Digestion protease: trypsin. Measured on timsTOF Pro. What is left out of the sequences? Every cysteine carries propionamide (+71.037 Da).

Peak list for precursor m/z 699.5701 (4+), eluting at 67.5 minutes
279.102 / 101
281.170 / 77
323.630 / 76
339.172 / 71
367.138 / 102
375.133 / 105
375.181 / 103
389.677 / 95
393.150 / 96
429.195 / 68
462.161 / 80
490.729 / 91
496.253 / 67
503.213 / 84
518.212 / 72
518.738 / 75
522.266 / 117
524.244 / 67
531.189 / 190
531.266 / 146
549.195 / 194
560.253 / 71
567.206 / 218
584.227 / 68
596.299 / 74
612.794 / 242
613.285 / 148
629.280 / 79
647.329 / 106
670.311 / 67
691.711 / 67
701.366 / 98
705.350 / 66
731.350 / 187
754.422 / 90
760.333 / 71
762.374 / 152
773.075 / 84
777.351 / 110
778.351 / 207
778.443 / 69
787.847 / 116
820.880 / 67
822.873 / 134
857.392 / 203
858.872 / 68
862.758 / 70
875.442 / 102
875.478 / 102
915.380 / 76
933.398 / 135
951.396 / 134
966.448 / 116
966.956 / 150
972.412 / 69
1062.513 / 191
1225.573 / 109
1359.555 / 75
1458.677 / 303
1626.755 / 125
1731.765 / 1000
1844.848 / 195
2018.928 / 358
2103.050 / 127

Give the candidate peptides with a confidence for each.
SSM[Oxidation]ASSPISSISADSFYADIDHHTPR
Conf.: 0.99

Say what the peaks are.
647.329	y(5)
762.374	y(6)
875.442	y(7)
531.266	y(9)++
612.794	y(10)++
1458.677	y(12)
822.873	y(14)++
1731.765	y(15)
1844.848	y(16)
966.448	y(17)++
2018.928	y(18)
393.150	b(4)
567.206	b(6)
777.351	b(8)
951.396	b(10)
778.351	y(13)-H2O++
1626.755	y(14)-H2O
857.392	y(15)-H2O++
375.133	b(4)-H2O
462.161	b(5)-H2O
503.213	b(6)-CH4SO
549.195	b(6)-H2O
933.398	b(10)-H2O
966.956	y(17)++ isotope

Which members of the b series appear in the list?
b4, b6, b8 and b10.

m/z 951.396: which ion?
m/z 951.396 is identified as b(10), representing the first 10 residues (SSMASSPISS), charge 1+.

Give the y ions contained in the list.
y5, y6, y7, y9, y10, y12, y14, y15, y16, y17 and y18.